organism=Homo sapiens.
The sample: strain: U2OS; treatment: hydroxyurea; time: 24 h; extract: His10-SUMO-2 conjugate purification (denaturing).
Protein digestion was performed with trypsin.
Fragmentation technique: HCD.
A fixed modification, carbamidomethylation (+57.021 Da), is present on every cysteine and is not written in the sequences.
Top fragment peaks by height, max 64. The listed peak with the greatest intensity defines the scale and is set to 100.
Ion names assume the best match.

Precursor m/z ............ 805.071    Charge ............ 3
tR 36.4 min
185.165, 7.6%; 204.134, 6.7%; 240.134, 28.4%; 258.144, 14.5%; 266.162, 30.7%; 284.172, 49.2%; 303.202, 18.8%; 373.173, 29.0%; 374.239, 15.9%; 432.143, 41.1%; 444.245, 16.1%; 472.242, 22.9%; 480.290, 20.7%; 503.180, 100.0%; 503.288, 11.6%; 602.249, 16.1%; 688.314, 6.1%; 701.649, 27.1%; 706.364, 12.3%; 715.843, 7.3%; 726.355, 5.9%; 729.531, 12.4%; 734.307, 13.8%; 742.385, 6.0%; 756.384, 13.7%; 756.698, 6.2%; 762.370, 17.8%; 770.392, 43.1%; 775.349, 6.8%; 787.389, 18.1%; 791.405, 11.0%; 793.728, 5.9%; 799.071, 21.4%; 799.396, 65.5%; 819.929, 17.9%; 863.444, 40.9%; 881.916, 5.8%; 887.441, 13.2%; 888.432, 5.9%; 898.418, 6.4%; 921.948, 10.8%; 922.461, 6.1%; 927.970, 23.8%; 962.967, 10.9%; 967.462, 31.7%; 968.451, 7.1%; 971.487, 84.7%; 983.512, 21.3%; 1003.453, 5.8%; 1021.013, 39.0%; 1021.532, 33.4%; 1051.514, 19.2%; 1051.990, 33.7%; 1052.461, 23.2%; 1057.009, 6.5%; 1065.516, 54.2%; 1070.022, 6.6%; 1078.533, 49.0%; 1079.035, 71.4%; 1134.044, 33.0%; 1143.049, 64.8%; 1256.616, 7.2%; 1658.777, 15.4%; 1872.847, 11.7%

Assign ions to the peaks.
240.134  b2-H2O
258.144  b2
266.162  y2-H2O
284.172  y2
373.173  b3
444.245  a4
472.242  b4
480.290  y4
688.314  b6
706.364  y12++
715.843  b14++
762.370  y21+++
770.392  y14++
775.349  b7
787.389  y6
799.071  prec-H2O+++
799.396  prec-NH3+++
819.929  y15++
863.444  y16++
887.441  b17++
927.970  y17++
962.967  y18-NH3++
967.462  b18++
971.487  y18++
983.512  y8
1021.013  y19++
1057.009  b20-NH3++
1065.516  b20++
1070.022  y20-NH3++
1078.533  y20++
1079.035  y20++ iso1
1134.044  b21++
1143.049  y21++

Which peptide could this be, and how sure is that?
{"KEDVSESVGASGQRPVFCPVHK": "firm"}